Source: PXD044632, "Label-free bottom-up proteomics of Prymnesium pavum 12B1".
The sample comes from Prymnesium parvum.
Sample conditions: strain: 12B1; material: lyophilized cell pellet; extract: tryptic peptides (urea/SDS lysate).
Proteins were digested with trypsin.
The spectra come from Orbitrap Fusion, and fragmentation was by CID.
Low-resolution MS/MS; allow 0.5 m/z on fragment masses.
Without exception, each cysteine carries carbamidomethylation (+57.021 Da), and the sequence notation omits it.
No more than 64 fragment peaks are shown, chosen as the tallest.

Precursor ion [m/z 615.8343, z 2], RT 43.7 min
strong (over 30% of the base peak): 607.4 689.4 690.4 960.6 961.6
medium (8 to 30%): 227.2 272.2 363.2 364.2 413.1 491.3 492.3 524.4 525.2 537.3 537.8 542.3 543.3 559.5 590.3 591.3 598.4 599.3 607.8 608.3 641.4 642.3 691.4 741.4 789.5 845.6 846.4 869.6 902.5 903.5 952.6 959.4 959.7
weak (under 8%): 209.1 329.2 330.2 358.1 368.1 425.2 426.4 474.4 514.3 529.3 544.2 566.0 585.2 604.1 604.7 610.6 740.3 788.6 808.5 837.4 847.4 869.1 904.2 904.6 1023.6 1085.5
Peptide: TGIGGGVVVQSEK
Reliability: confident, 99%
Calculated monoisotopic mass: 1229.6616 Da
Error: -6.1 ppm
Matched intensity: 28%
Source protein: Enkurin domain-containing protein (AB1Y20_005876, A0AB34J0T0)
Residues: 119-131
Order taken from the database: T1-I3, S11-K13
What each peak is:
689.4 y_6
363.2 y_3
590.3 y_5
491.3 y_4
542.3 b_7
272.2 b_3
524.4 b_7-H2O
845.6 y_8
959.4 y_10
902.5 y_9
641.4 b_8
364.2 y_3 isotope
329.2 b_4
368.1 b_5-H2O
358.1 a_5
514.3 a_7
788.6 y_7
740.3 b_9
425.2 b_6-H2O